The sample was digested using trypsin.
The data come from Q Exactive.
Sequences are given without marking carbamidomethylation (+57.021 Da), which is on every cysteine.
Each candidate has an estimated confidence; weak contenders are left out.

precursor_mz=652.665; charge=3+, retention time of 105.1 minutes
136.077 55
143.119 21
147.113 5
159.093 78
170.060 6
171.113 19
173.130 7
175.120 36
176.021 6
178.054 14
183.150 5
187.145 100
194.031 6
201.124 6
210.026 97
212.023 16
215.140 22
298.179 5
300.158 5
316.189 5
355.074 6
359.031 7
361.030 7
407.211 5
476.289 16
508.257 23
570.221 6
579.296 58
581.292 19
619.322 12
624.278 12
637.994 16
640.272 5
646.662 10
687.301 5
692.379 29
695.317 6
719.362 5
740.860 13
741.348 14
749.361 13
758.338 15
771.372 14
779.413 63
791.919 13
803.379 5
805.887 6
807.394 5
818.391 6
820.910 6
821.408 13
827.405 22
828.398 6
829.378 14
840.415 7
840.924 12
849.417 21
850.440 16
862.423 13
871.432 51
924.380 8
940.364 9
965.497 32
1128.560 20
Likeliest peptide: no reliable match
Observed mass: 1954.973 Da